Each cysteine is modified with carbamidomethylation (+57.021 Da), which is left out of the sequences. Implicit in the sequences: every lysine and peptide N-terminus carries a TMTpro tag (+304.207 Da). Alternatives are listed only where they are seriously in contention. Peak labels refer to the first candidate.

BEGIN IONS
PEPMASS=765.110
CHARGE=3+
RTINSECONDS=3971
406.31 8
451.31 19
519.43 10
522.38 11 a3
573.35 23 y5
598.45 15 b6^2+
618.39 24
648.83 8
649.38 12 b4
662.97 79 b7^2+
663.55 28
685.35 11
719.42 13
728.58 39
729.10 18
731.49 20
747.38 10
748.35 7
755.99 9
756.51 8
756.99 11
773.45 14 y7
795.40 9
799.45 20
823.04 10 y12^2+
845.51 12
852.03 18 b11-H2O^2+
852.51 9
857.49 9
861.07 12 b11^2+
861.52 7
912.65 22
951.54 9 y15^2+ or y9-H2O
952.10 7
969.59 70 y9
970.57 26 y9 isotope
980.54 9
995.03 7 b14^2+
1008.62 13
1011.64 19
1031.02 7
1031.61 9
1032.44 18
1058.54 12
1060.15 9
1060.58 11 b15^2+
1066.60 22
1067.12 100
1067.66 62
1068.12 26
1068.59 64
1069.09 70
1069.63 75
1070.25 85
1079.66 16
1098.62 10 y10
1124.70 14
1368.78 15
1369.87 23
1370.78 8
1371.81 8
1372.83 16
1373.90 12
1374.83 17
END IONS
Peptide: SASVNKEPVSLPGIMR
P(correct): 0.99
Elemental formula: C88[13C]14H175N23[15N]4O29S | Calculated mass: 2292.3121 Da | Matched intensity: 23% | Source protein: LIM domain only protein 7 (LMO7, Q8WWI1) | Location: 1491-1506 | Protein's organism: Homo sapiens | Order not fixed by the main ion series: S1-V4, N5-K6, P8-V9, S10-L11, P12-I14

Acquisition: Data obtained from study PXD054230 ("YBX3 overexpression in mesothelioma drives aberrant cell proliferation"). Sample organism: Homo sapiens. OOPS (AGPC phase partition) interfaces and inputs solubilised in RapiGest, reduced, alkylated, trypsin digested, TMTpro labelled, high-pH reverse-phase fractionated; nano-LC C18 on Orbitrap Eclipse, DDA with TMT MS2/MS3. Enzyme used for proteolysis: trypsin. The technique used to fragment the peptides was CID. Low-resolution MS/MS; allow 0.5 m/z on fragment masses.